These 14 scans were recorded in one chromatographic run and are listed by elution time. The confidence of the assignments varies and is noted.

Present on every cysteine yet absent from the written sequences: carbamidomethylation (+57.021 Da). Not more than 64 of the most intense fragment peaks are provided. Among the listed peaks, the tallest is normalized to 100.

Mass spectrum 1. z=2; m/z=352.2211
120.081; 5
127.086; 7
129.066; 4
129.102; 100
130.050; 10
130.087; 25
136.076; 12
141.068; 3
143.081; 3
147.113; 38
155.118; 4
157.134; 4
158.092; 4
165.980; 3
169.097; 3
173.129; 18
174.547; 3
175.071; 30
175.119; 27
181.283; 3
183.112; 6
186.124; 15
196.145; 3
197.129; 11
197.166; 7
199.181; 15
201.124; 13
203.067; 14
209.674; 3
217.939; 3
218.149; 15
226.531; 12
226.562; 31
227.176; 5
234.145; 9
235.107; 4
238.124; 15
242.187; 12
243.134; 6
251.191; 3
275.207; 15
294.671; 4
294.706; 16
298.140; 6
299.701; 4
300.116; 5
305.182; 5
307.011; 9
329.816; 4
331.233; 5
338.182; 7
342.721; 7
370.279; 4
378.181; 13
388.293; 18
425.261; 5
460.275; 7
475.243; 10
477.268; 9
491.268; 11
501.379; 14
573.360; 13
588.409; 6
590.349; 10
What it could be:
1. ILATASK (55%)
2. IIATASK (10%)
3. other (35%)
Neutral mass: 702.428 Da
Explained peaks under the best match: 147.11 y1, 234.15 y2, 305.18 y3, 477.27 y5, 590.35 y6, 227.18 b2, 129.10 y1-H2O, 130.09 y1-NH3, 199.18 a2

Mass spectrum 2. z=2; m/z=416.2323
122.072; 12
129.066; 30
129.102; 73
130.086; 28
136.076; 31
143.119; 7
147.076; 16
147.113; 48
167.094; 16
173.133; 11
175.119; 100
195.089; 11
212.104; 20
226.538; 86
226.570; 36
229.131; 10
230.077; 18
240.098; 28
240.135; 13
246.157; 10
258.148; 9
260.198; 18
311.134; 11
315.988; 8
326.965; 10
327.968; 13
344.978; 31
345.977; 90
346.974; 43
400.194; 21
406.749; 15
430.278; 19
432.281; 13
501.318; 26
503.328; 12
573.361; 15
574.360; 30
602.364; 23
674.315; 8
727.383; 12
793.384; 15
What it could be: not identified
Neutral mass: 830.450 Da

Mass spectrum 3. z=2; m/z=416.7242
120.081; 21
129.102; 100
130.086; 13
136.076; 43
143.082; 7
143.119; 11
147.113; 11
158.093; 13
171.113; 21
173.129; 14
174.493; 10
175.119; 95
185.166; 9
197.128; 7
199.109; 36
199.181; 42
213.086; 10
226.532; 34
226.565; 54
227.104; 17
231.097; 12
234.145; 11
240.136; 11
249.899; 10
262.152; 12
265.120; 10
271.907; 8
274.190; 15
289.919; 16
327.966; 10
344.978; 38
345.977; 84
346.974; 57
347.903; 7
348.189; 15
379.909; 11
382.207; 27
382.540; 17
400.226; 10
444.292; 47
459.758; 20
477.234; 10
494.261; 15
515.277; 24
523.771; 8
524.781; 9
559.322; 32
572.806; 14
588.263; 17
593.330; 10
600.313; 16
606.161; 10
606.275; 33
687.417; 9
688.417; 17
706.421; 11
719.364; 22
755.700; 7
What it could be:
1. LLEEGGSK (65%)
2. LIEEGGSK (20%)
Neutral mass: 831.434 Da
Explained peaks under the best match: 147.11 y1, 234.15 y2, 348.19 y4, 477.23 y5, 606.28 y6, 719.36 y7, 129.10 y1-H2O, 130.09 y1-NH3, 588.26 y6-H2O, 199.18 a2

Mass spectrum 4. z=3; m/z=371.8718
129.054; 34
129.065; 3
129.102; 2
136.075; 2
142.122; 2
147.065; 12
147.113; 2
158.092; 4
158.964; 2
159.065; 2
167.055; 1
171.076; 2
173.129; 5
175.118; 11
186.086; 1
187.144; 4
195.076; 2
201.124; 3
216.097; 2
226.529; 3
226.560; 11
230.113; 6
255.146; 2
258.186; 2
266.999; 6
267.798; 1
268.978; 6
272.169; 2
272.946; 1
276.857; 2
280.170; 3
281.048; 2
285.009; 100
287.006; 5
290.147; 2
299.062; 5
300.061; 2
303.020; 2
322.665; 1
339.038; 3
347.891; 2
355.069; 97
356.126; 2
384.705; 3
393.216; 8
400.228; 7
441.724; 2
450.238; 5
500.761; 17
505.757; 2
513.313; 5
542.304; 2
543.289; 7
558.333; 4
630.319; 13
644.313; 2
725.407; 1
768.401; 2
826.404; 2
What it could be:
1. ITNPELRDR (90%)
PTMs: none | Mass error: -0.2 ppm | Neutral mass: 1112.594 Da | Residues whose order the peaks leave open: P4-E5, L6-R7
Explained peaks: 175.12 y1, 290.15 y2, 280.17 y4++, 393.22 y6++, 450.24 y7++, 500.76 y8++, 158.09 y1-NH3, 542.30 y4-NH3, 768.40 y6-NH3, 384.71 y6-NH3++, 441.72 y7-NH3++, 187.14 a2

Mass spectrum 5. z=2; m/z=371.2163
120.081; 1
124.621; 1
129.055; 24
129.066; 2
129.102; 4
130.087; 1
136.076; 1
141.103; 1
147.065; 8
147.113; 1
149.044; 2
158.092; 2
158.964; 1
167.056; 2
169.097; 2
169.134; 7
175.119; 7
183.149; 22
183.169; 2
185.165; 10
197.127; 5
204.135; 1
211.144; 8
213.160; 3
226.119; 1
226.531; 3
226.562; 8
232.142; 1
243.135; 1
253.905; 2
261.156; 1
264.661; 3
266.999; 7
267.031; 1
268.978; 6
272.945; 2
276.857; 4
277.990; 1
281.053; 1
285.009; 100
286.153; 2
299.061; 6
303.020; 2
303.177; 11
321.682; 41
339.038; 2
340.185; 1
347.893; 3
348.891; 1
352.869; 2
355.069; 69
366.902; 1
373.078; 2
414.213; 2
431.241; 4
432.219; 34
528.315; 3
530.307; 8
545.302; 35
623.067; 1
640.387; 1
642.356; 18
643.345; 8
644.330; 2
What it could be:
1. VPLEAGR (98%)
PTMs: none | Mass error: -0.1 ppm | Neutral mass: 740.418 Da | Residues whose order the peaks leave open: none
Explained peaks: 175.12 y1, 232.14 y2, 303.18 y3, 432.22 y4, 545.30 y5, 642.36 y6, 321.68 y6++, 197.13 b2, 158.09 y1-NH3, 286.15 y3-NH3, 414.21 y4-H2O, 169.13 a2, 340.19 int(PLE)

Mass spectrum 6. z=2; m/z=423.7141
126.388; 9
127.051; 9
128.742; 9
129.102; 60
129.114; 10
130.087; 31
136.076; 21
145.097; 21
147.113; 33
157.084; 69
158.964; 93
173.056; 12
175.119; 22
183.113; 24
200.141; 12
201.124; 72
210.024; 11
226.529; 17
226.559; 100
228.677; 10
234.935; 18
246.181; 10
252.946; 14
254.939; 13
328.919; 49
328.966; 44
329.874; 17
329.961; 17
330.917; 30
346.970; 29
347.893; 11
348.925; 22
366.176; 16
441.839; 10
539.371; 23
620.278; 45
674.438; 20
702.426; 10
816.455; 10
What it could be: not identified
Neutral mass: 845.414 Da

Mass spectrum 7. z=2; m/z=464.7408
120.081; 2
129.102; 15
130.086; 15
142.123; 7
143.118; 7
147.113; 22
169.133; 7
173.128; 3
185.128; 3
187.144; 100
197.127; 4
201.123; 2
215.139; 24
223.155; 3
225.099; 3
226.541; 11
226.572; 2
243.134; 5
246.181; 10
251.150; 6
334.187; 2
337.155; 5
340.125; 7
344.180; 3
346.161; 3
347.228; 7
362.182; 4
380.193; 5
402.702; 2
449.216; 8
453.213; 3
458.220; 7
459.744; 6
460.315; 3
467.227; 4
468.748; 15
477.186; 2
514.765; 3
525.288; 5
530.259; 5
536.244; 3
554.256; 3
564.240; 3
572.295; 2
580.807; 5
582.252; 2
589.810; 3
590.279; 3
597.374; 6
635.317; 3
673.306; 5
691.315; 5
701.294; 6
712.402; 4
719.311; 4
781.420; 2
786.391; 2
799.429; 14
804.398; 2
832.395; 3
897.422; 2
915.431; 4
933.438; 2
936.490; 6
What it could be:
1. IHESSEVK (90%)
PTMs: none | Mass error: +1.0 ppm | Neutral mass: 927.467 Da | Residues whose order the peaks leave open: I1-H2
Explained peaks: 147.11 y1, 246.18 y2, 251.15 b2, 380.19 b3, 467.23 b4, 554.26 b5, 129.10 y1-H2O, 130.09 y1-NH3, 362.18 b3-H2O, 449.22 b4-H2O, 536.24 b5-H2O, 223.16 a2
Probable co-eluting peptide: TIELHSDHLTVK [z=3] - 215.14 b2, 344.18 b3, 347.23 y3, 460.32 y4, 597.37 y5, 712.40 y6, 799.43 y7, 933.44 b8, 936.49 y8

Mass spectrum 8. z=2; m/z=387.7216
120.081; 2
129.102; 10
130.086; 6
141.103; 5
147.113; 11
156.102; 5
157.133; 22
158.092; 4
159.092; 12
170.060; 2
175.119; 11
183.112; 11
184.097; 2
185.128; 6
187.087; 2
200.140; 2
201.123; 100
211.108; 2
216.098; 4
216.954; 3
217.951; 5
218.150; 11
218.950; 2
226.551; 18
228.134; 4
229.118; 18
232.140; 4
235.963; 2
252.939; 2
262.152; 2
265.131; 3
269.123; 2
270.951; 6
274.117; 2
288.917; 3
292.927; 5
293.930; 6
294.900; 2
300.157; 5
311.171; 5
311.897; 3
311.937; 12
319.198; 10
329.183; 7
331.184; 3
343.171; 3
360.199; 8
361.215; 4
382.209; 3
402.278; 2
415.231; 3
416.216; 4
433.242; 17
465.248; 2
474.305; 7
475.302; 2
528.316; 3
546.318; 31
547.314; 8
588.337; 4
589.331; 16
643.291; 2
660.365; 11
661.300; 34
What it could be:
1. DLLNTAK (85%)
2. other (15%)
PTMs: none | Mass error: +0.4 ppm | Neutral mass: 773.429 Da | Residues whose order the peaks leave open: D1-L2
Explained peaks: 147.11 y1, 218.15 y2, 319.20 y3, 433.24 y4, 229.12 b2, 129.10 y1-H2O, 130.09 y1-NH3, 200.14 y2-H2O, 415.23 y4-H2O, 416.22 y4-NH3, 528.32 y5-H2O, 211.11 b2-H2O, 201.12 a2, 216.10 int(NT), 228.13 int(LN), 311.17 int(LNT-H2O), 329.18 int(LNT)

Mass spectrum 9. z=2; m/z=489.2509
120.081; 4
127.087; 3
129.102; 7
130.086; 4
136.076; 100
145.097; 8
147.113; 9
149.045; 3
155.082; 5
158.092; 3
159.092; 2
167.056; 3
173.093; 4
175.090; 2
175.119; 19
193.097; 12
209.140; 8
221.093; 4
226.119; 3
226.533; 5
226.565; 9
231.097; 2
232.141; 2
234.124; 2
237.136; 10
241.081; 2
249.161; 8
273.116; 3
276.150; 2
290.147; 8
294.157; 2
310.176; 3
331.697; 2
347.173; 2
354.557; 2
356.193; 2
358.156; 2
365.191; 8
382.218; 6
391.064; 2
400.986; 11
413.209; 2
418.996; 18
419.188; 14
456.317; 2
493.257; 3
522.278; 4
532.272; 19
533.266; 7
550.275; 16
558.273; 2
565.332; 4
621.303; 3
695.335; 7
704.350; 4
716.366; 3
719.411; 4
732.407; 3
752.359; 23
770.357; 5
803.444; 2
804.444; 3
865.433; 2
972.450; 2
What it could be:
1. EEGPAALYK (85%)
2. other (15%)
PTMs: none | Mass error: +0.7 ppm | Neutral mass: 976.487 Da | Residues whose order the peaks leave open: A5-L7
Explained peaks: 147.11 y1, 310.18 y2, 565.33 y5, 331.70 y6++, 719.41 y7, 129.10 y1-H2O, 130.09 y1-NH3, 241.08 b2-H2O, 231.10 a2, 226.12 int(GPA), 136.08 imm. Y
Probable co-eluting peptide: HVGAQGYGYLEDR [z=3] - 175.12 y1, 237.14 b2, 290.15 y2, 294.16 b3, 365.19 b4, 419.19 y3, 532.27 y4, 550.28 b6, 695.34 y5, 752.36 y6, 770.36 b8

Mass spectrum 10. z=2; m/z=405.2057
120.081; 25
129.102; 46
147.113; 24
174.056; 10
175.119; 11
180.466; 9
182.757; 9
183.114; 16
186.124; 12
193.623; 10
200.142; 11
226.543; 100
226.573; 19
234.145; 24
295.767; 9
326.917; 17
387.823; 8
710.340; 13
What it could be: no confident match
Neutral mass: 808.397 Da

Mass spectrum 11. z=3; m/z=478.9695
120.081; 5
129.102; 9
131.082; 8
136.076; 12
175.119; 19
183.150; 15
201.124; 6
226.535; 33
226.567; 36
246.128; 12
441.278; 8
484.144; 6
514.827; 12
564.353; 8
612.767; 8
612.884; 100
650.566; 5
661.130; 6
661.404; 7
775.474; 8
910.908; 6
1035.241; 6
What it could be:
1. LPPVPRPLPPPVR (98%)
PTMs: none | Mass error: -0.3 ppm | Neutral mass: 1433.887 Da | Residues whose order the peaks leave open: P5-R6, P7-V12
Explained peaks: 175.12 y1, 775.47 y7, 514.83 y9++, 564.35 y10++, 612.88 y11++, 661.40 y12++, 183.15 a2

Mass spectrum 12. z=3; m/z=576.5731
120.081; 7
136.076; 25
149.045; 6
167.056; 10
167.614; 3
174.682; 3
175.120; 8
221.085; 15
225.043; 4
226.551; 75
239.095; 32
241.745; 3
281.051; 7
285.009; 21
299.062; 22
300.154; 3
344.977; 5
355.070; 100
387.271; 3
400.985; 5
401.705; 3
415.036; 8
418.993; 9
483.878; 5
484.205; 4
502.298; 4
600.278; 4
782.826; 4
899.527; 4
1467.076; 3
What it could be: no reliable match
Neutral mass: 1726.697 Da

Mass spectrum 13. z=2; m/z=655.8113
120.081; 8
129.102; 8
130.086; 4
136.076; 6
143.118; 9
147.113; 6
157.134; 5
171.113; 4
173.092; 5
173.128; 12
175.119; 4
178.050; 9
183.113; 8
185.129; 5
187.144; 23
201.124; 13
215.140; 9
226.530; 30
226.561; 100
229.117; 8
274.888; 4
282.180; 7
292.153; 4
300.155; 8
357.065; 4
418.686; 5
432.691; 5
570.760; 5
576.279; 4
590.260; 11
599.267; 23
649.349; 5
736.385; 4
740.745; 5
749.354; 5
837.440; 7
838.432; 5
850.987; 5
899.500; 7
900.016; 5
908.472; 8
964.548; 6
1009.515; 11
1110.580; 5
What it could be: none found
Neutral mass: 1309.608 Da

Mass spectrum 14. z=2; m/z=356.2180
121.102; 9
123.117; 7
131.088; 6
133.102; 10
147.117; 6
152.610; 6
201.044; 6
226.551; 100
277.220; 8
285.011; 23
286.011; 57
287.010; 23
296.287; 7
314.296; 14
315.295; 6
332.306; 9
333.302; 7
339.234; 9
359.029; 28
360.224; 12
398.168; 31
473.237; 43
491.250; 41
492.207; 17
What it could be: unknown
Neutral mass: 710.421 Da

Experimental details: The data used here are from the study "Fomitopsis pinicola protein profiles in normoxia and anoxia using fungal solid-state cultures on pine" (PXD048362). The sample originates from Fomitopsis pinicola. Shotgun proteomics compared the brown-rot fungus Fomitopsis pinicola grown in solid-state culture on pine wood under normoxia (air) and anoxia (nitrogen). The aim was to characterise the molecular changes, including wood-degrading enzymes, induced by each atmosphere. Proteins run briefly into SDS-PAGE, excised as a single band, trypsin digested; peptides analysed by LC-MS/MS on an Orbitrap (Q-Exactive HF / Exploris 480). The protease here was trypsin. Measured on Orbitrap Exploris 480.